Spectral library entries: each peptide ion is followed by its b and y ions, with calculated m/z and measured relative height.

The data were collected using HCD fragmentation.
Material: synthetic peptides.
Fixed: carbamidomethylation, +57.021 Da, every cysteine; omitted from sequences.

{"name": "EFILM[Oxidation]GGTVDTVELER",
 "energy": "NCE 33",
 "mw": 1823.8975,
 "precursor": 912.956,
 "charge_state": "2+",
 "masses": [175.119, 277.118, 304.162, 390.202, 417.246, 546.288, 746.404, 861.431, 960.500, 1118.569, 1175.590, 1322.626],
 "heights": [80.5, 100.0, 15.0, 51.1, 10.4, 15.5, 36.4, 34.5, 30.3, 17.1, 92.1, 20.2],
 "ion": ["y1", "b2", "y2", "b3", "y3", "y4", "y6", "y7", "y8", "y10", "y11", "y12"]}

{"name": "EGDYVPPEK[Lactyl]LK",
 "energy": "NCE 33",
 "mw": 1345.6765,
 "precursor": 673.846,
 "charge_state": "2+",
 "masses": [147.113, 260.197, 302.098, 392.234, 460.313, 465.162, 564.230, 686.408, 783.461, 882.529],
 "heights": [5.9, 1.9, 16.8, 4.4, 4.1, 6.6, 2.3, 11.6, 100.0, 5.4],
 "ion": ["y1", "y2", "b3", "y6²⁺", "y3", "b4", "b5", "y5", "y6", "y7"]}

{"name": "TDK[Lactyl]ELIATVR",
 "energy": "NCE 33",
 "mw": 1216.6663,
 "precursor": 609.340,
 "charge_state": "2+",
 "masses": [175.119, 217.082, 274.187, 280.182, 330.166, 375.235, 417.198, 446.272, 501.303, 546.241, 559.356, 659.325, 672.440, 801.483, 1001.599, 1043.562, 1116.626],
 "heights": [21.1, 10.4, 6.7, 0.7, 20.1, 18.0, 32.9, 62.9, 7.6, 16.5, 64.2, 7.5, 92.7, 100.0, 38.1, 0.9, 6.4],
 "ion": ["y1", "b2", "y2", "y5²⁺", "b5²⁺", "y3", "b3", "y4", "y8²⁺", "b4", "y5", "b5", "y6", "y7", "y8", "b9", "y9"]}

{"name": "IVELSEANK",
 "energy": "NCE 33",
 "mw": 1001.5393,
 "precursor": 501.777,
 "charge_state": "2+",
 "masses": [147.113, 213.160, 261.156, 274.637, 332.193, 342.202, 461.235, 548.267, 661.352, 790.394, 889.463],
 "heights": [14.1, 39.0, 20.4, 1.6, 20.2, 11.0, 7.5, 31.3, 33.6, 100.0, 30.3],
 "ion": ["y1", "b2", "y2", "y5²⁺", "y3", "b3", "y4", "y5", "y6", "y7", "y8"]}

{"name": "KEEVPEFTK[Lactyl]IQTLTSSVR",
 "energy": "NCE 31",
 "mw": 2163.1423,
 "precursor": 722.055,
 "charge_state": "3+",
 "masses": [175.119, 258.145, 274.187, 275.153, 331.695, 361.219, 446.248, 448.251, 486.256, 502.790, 549.299, 580.795, 583.309, 637.337, 662.383, 701.367, 712.351, 763.431, 808.432, 839.954, 858.956, 859.420, 891.489, 902.472, 960.467, 1004.573, 1160.583, 1204.690, 1273.667, 1502.774],
 "heights": [48.1, 31.0, 4.1, 0.8, 7.2, 14.4, 14.6, 21.4, 50.7, 3.3, 61.8, 7.2, 6.1, 17.9, 17.7, 18.4, 22.8, 66.5, 0.5, 8.5, 3.4, 5.0, 100.0, 0.8, 7.7, 32.1, 13.2, 0.8, 11.0, 6.5],
 "ion": ["y1", "b2", "y2", "y5²⁺", "y6²⁺", "y3", "y8²⁺", "y4", "b4", "y9²⁺", "y5", "b9²⁺", "b5", "b10²⁺", "y6", "b11²⁺", "b6", "y7", "b13²⁺", "y14²⁺", "b14²⁺", "b7", "y8", "b15²⁺", "b8", "y9", "b9", "y10", "b10", "b12"]}

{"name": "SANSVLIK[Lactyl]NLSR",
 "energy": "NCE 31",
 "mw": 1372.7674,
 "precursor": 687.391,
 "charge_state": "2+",
 "masses": [175.119, 262.151, 273.119, 360.151, 375.235, 401.743, 459.220, 489.278, 551.335, 572.304, 689.394, 802.478, 915.562, 1014.631, 1101.663, 1112.631, 1199.663, 1215.706],
 "heights": [52.1, 19.5, 21.9, 25.3, 6.4, 0.4, 11.1, 20.4, 0.6, 8.1, 47.7, 65.3, 100.0, 24.1, 6.2, 1.0, 1.0, 2.2],
 "ion": ["y1", "y2", "b3", "b4", "y3", "y6²⁺", "b5", "y4", "y9²⁺", "b6", "y5", "y6", "y7", "y8", "y9", "b10", "b11", "y10"]}

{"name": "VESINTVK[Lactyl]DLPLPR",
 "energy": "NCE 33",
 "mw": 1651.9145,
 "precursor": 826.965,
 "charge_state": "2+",
 "masses": [175.119, 229.118, 272.172, 316.150, 385.256, 429.234, 482.309, 505.306, 543.277, 595.393, 710.420, 743.393, 910.536, 1009.604, 1110.652, 1224.695, 1337.779, 1424.811, 1553.853],
 "heights": [26.2, 62.0, 41.8, 53.1, 9.2, 5.1, 79.6, 1.9, 2.8, 100.0, 41.7, 2.7, 94.9, 50.5, 40.6, 91.0, 10.7, 25.6, 2.6],
 "ion": ["y1", "b2", "y2", "b3", "y3", "b4", "y4", "y8²⁺", "b5", "y5", "y6", "b7", "y7", "y8", "y9", "y10", "y11", "y12", "y13"]}

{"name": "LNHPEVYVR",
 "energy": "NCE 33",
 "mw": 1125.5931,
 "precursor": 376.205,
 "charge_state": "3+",
 "masses": [175.119, 228.134, 274.187, 365.193, 381.711, 437.251, 450.240, 536.319, 591.289, 665.362, 690.357, 762.414],
 "heights": [71.9, 1.3, 23.2, 13.1, 6.7, 35.1, 2.3, 31.0, 6.5, 18.4, 1.0, 100.0],
 "ion": ["y1", "b2", "y2", "b3", "y6²⁺", "y3", "y7²⁺", "y4", "b5", "y5", "b6", "y6"]}

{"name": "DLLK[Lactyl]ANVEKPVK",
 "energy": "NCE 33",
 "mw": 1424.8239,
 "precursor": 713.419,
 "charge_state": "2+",
 "masses": [147.113, 229.118, 246.181, 342.202, 343.234, 471.329, 542.318, 542.822, 599.364, 600.372, 613.356, 655.906, 699.440, 813.483, 826.467, 884.520, 1084.636, 1197.720],
 "heights": [26.1, 71.3, 4.1, 18.2, 42.9, 25.9, 9.8, 18.1, 21.1, 15.1, 2.5, 3.7, 9.1, 39.0, 3.0, 100.0, 55.5, 17.5],
 "ion": ["y1", "b2", "y2", "b3", "y3", "y4", "b4", "y9²⁺", "y10²⁺", "y5", "b5", "y11²⁺", "y6", "y7", "b7", "y8", "y9", "y10"]}

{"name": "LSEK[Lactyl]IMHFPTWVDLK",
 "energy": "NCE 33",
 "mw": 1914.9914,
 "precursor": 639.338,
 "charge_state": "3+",
 "masses": [147.113, 201.123, 260.197, 330.166, 375.224, 429.740, 456.236, 474.292, 530.282, 571.803, 637.324, 643.366, 660.372, 693.866, 761.419, 771.395, 774.407, 793.924, 858.472, 885.450, 901.961, 911.466, 1005.540, 1058.534, 1142.599, 1256.634, 1273.640, 1386.724, 1656.809],
 "heights": [57.5, 33.7, 81.7, 15.2, 32.7, 7.7, 2.5, 18.3, 22.4, 9.1, 9.4, 5.9, 16.5, 4.6, 11.8, 6.1, 2.0, 15.5, 100.0, 1.6, 40.2, 8.5, 48.6, 7.8, 30.3, 5.2, 24.1, 8.4, 5.1],
 "ion": ["y1", "b2", "y2", "b3", "y3", "y7²⁺", "b7²⁺", "y4", "b4", "y9²⁺", "y10²⁺", "b5", "y5", "y11²⁺", "y6", "b12²⁺", "b6", "y12²⁺", "y7", "b14²⁺", "y14²⁺", "b7", "y8", "b8", "y9", "b10", "y10", "y11", "b13"]}

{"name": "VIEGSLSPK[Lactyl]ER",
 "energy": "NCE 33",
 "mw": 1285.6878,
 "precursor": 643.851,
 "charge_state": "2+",
 "masses": [175.119, 213.160, 304.162, 342.202, 344.685, 399.224, 486.256, 504.278, 601.330, 688.362, 801.446, 888.479, 945.500, 1074.543, 1187.627],
 "heights": [13.3, 28.2, 2.0, 2.3, 1.2, 1.0, 2.4, 0.9, 40.3, 42.5, 17.7, 13.2, 59.6, 100.0, 3.1],
 "ion": ["y1", "b2", "y2", "b3", "y5²⁺", "b4", "b5", "y3", "y4", "y5", "y6", "y7", "y8", "y9", "y10"]}